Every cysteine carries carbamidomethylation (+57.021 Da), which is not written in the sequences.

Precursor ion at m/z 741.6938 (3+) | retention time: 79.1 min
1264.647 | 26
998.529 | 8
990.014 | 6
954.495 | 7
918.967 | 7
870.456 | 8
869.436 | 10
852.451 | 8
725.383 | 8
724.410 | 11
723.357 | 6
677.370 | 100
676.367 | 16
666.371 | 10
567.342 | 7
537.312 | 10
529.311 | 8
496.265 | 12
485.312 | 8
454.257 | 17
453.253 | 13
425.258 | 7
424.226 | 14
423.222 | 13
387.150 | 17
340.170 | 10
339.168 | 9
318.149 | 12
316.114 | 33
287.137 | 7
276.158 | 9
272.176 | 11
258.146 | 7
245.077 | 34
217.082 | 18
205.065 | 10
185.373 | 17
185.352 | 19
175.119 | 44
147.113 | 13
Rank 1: DEAAVAAGHHPDSLWGLPHSR - 90%
PTMs: none
Molecular formula: C97H143N31O30
Theoretical neutral mass: 2222.0617 Da
Mass error: -1.0 ppm
Explained intensity: 38%
Bonds covered: 9 of 20
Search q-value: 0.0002
Protein: Torsin-1A-interacting protein 1 (Tor1aip1, Q5PQX1)
Matched peaks: 175.12 (y1), 217.08 (a2), 245.08 (b2), 316.11 (b3), 387.15 (b4), 496.27 (y4), 666.37 (y6), 852.45 (y7), 869.44 (y16++), 918.97 (y17++), 954.50 (y18++), 990.01 (y19++), 1264.65 (y11)

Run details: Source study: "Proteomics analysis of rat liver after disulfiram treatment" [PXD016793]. The sample derives from Rattus norvegicus. Conditions of this sample: strain: Sprague-Dawley; material: liver; treatment: none (standard diet alone); dose: 0 mg/kg body weight; medium: standard diet; time: 12 weeks. Enzymatic digestion was performed using trypsin. Instrument = Q Exactive; fragmentation = HCD.